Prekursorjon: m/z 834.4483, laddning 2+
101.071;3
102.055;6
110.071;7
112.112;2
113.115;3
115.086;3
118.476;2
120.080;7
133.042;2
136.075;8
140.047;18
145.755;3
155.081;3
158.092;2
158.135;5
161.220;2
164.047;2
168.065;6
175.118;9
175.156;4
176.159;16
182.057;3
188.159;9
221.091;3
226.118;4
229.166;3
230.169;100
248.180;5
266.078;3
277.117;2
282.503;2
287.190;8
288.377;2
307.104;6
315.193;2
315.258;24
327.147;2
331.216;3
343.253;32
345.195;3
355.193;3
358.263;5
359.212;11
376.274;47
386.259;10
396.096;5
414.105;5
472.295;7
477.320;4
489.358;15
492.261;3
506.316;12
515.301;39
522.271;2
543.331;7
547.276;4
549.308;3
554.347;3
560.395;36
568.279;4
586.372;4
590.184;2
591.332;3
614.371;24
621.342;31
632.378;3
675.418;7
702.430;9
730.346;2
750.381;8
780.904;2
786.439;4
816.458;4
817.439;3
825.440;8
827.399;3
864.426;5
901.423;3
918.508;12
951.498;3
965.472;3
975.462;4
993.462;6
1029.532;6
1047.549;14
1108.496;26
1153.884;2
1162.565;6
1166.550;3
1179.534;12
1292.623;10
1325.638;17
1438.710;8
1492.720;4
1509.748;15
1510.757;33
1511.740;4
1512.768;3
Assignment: (tmt)-IYDEGGEDAIK(tmt) 99%
Mods: a TMT 6/10/11-plex tag on the N-terminus and a TMT 6/10/11-plex tag on K11
Chemical formula: C68[13C]8H120N14[15N]2O25
Precursor error: +0.1 ppm
Cleavages seen: 9 of 10
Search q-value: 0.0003
Protein: DnaJ homolog subfamily A member 1 (NEMVEDRAFT_v1g241689, A7RZ26)
Location: 63-73
Peak assignments: Imm-E at 102.055; Imm-Y at 136.075; cleaved tag at 230.169; a1 at 315.258; b1 at 343.253; y1-18 at 358.263; y1 at 376.274; y2 at 489.358; b2 at 506.316; y3 at 560.395; b3 at 621.342; y4 at 675.418; b4 at 750.381; prec-18^2+ at 825.440; b6 at 864.426; y7 at 918.508; a7 at 965.472; b7-18 at 975.462; b7 at 993.462; y8-18 at 1029.532; y8 at 1047.549; b8 at 1108.496; y9 at 1162.565; b9 at 1179.534; b10 at 1292.623; y10 at 1325.638

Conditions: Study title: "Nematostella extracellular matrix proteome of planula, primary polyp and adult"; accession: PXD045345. The sample comes from Nematostella vectensis. Experimental condition: material: decellularized mesoglea (extracellular matrix). The proteins were cleaved with trypsin. Measured on Q Exactive.